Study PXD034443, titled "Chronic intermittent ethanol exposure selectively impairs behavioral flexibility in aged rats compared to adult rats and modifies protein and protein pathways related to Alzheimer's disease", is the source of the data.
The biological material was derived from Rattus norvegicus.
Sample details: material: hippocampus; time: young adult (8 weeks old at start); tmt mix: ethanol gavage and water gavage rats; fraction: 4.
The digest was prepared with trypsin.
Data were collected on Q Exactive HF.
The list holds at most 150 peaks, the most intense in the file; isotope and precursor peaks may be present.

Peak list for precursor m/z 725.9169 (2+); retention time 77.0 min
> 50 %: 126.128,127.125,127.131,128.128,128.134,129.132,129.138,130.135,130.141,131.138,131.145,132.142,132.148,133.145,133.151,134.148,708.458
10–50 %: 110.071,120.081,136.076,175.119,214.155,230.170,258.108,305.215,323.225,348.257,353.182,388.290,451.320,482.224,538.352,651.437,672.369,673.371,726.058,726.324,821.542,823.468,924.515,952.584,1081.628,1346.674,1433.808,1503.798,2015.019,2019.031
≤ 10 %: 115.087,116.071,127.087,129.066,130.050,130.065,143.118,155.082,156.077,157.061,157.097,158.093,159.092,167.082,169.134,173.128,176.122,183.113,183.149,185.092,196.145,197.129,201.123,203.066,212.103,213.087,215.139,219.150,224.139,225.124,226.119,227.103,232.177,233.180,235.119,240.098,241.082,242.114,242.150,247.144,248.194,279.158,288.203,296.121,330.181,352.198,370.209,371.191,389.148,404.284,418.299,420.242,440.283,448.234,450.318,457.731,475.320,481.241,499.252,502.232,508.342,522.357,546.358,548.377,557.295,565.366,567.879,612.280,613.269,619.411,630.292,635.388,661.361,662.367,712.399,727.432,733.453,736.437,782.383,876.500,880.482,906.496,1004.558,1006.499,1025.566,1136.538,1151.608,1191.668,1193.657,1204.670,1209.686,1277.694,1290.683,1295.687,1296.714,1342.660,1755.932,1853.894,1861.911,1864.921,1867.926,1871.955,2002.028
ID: QLQEMLGLSK[TMTpro]
Est. probability: 0.99
PTMs: a TMTpro tag on K10 | Elemental formula: C57[13C]7H112N14[15N]2O19S | Calculated monoisotopic mass: 1449.8186 Da | Error: +0.5 ppm | Bonds covered: 8 of 9 | Taxon: Rattus norvegicus | Measured neutral mass: 1449.819 Da
Identified fragments: 128.128: reporter | 129.138: reporter | 708.458: y4 | 127.131: reporter | 130.141: reporter | 127.125: reporter | 126.128: reporter | 129.132: reporter | 128.134: reporter | 132.148: reporter | 131.145: reporter | 131.138: reporter | 130.135: reporter | 132.142: reporter | 133.145: reporter | 134.148: reporter | 133.151: reporter | 538.352: y2 | 451.320: y1 | 821.542: y5 | 482.224: b4-NH3 | 952.584: y6 | 651.437: y3 | 353.182: b3-NH3 | 305.215: whole tag | 1081.628: y7 | 214.155: a2 | 242.150: b2 | 370.209: b3 | 389.148: internal QEM | 499.252: b4 | 1209.686: y8 | 224.139: b2-H2O | 371.191: internal LQE | 352.198: b3-H2O | 481.241: b4-H2O | 225.124: b2-NH3 | 502.232: internal LQEM | 1191.668: y8-H2O | 613.269: b5-NH3 | 612.280: b5-H2O | 630.292: b5 | 782.383: b7-H2O